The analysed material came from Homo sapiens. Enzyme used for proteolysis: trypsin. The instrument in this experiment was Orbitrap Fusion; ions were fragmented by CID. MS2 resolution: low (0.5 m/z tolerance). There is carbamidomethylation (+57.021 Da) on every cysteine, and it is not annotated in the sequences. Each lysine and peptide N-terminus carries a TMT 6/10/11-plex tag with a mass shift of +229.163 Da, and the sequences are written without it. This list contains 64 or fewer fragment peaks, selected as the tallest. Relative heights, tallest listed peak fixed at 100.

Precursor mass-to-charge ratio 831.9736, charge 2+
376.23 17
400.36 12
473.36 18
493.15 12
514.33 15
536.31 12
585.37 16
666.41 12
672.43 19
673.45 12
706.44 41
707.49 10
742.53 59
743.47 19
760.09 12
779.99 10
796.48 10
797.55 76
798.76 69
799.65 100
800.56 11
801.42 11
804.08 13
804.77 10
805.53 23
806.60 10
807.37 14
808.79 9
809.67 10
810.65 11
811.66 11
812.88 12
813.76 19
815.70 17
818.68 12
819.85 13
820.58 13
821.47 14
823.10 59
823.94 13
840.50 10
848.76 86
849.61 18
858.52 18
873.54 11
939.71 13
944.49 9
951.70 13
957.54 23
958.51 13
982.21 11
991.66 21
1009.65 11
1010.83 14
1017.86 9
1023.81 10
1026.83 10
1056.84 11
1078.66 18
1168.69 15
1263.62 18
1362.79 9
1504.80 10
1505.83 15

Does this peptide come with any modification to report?
None.

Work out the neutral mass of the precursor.
The value is 1661.933 Da, the product of (m/z − 1.00728) and 2.

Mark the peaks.
y1 376.23 | y2 536.31 | y4 706.44 | y5 805.53 | y6 991.66 | y7 1078.66 | y9 1263.62 | y10 1362.79 | b2 400.36 | b3 514.33 | b4 585.37 | b5 672.43 | b6 858.52 | b7 957.54 | b6-H2O 840.50 | precursor-H2O(2+) 823.10 | y4 iso1 707.49 | y5 iso1 806.60 | b7 iso1 958.51

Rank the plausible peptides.
AVNASWVGLCK (very strong)

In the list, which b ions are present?
b2, b3, b4, b5, b6 and b7.

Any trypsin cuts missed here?
None present.

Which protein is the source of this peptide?
Polynucleotide 5'-hydroxyl-kinase NOL9 (NOL9, Q5SY16), residues 572 to 582.

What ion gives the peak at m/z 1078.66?
The signal at m/z 1078.66 corresponds to y7, namely the last 7 residues (SWVGLCK), charge 1+.